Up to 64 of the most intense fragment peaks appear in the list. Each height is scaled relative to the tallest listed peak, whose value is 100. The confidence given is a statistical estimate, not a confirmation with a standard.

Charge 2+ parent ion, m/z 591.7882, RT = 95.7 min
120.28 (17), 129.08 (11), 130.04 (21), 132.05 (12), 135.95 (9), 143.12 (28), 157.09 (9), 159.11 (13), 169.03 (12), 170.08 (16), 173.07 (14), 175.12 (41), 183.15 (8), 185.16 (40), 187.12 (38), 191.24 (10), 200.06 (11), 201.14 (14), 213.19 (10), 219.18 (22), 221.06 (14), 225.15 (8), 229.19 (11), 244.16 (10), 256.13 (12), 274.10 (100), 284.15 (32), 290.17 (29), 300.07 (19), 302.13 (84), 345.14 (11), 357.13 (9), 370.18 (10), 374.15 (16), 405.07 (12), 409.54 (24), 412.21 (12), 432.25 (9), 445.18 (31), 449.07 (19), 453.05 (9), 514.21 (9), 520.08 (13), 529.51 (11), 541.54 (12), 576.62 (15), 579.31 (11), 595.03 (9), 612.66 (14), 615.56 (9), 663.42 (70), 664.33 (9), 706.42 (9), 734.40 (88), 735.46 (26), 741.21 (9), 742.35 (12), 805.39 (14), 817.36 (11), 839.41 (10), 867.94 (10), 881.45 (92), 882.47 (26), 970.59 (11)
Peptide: DWFAAFAAQR (confidence 99%)
Mods: none | Chemical formula: C56H75N15O14 | Calculated monoisotopic mass: 1181.5618 Da | Matched intensity: 50% | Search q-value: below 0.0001 | Source protein: N-carbamoyl-L-amino acid amidohydrolase (MSMEG_0819, A0QQN5) | Position in protein: 38-47 | Species: Mycolicibacterium smegmatis | Stretches of unproven order: D1-W2, A5-F6, A8-Q9
Marked peaks: {"y1": 175.12, "y3": 374.15, "y4": 445.18, "y6": 663.42, "y7": 734.40, "y8": 881.45, "b2": 302.13, "b3": 449.07, "b4": 520.08, "y1-H2O": 157.09, "b2-H2O": 284.15, "a2": 274.10, "W immonium": 159.11, "y6 isotope": 664.33, "y7 isotope": 735.46, "y8 isotope": 882.47}

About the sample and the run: The sample analysed here came from Mycolicibacterium smegmatis. Experimental condition: material: whole cells; medium: Middlebrook 7H9; time: mid-exponential phase (OD600 0.8); genotype: wild type. The proteins were cleaved with trypsin. Mass spectrometer used: Orbitrap Fusion. Fragment m/z values are accurate only to about 0.5.